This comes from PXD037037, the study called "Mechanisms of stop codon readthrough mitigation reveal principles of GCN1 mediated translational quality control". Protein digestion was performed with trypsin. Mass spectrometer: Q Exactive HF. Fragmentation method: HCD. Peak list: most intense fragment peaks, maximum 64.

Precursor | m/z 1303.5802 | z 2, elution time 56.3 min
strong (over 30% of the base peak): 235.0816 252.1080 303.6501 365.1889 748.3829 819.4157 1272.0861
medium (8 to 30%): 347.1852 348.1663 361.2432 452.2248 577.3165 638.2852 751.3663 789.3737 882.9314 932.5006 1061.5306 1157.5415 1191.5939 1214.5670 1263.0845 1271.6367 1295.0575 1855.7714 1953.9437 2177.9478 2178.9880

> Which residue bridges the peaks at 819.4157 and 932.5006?
The spacing comes out at 113.0849. That corresponds to leucine or isoleucine (L/I), residue mass 113.0841.

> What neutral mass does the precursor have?
2605.146 Da, which is the difference m/z − 1.00728 multiplied by 2.

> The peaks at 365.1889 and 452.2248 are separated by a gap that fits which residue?
The match is serine (S): gap 87.0359, residue mass 87.0320.

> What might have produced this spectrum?
NHLSGEIC(cam)EM(ox)QTEELAGNSETLK (confidence 99%)

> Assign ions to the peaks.
361.2432 y3, 577.3165 y5, 748.3829 y7, 819.4157 y8, 932.5006 y9, 1061.5306 y10, 1855.7714 y16, 252.1080 b2, 365.1889 b3, 452.2248 b4, 638.2852 b6, 751.3663 b7, 235.0816 b2-NH3, 347.1852 b3-H2O, 348.1663 b3-NH3, 1295.0575 parent-NH3++

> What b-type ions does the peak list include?
b2, b3, b4, b6 and b7.

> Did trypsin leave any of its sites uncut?
No, none.

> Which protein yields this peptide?
Pericentriolar material 1 protein (PCM1, Q15154, Homo sapiens), residues 1992 to 2014.

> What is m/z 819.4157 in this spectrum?
m/z 819.4157 = y8; the last 8 residues (AGNSETLK), charge 1+.